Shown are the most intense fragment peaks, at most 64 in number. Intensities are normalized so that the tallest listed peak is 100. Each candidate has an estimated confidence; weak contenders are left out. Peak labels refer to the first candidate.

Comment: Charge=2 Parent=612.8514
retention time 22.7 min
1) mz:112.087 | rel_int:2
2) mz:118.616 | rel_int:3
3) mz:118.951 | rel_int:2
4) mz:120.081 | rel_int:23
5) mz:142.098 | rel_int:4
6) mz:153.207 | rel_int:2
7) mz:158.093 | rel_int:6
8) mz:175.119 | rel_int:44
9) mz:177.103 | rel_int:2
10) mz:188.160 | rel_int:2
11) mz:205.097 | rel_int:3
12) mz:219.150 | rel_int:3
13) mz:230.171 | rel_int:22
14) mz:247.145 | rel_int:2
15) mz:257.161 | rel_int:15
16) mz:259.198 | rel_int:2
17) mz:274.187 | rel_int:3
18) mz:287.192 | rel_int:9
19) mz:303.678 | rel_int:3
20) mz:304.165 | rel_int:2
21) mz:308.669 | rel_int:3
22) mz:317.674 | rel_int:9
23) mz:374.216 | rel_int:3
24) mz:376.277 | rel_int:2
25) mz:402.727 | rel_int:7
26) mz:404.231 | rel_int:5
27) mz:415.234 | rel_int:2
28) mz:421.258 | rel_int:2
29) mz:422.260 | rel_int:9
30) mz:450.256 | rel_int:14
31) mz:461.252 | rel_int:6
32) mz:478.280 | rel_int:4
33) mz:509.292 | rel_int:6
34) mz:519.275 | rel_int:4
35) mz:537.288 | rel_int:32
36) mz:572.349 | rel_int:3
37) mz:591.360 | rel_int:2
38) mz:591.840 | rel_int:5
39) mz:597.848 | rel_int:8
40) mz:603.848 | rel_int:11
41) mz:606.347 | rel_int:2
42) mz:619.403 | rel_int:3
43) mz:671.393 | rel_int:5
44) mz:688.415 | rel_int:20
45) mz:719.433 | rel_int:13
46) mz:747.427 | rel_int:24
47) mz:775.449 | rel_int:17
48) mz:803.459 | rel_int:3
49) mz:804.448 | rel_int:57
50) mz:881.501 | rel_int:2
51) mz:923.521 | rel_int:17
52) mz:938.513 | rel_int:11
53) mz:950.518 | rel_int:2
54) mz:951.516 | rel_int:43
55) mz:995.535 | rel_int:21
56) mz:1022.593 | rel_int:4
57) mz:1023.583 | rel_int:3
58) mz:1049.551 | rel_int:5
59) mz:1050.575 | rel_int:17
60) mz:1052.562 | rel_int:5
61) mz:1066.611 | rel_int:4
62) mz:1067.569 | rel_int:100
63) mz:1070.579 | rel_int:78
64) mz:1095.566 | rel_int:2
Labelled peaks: 112.087 Imm-R-17, 120.081 Imm-F, 158.093 y1-17, 175.119 y1, 177.103 internal GF-28, 205.097 internal GF, 219.150 internal FV-28, 230.171 intact tag, 247.145 internal FV, 257.161 y2-17, 259.198 a1, 274.187 y2, 287.192 b1, 304.165 internal GFV, 404.231 y3-17, 415.234 internal PIGF, 421.258 y3, 422.260 a2, 450.256 b2, 461.252 y4-17, 478.280 y4, 509.292 a3, 519.275 b3-18, 537.288 b3, 591.360 y5, 603.848 p-18^2, 671.393 y6-17, 688.415 y6, 719.433 a5, 747.427 b5, 775.449 y7, 804.448 b6, 923.521 a7, 938.513 y8, 951.516 b7
Suggested sequence: (tmt)-GYSPIGFVR, high, 99%
PTMs: a TMT 6/10/11-plex tag on the N-terminus
Chemical formula: C55[13C]4H90N13[15N]O14
Calculated monoisotopic mass: 1223.6865 Da
Cleavages seen: 8 of 8

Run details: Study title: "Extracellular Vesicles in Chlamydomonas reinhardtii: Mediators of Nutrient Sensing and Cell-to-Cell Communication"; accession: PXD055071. Sample organism: Chlamydomonas reinhardtii. Experimental condition: material: extracellular vesicles from culture medium. Digestion was done with trypsin. The mass spectrometer used was Orbitrap Fusion, with HCD as the fragmentation method.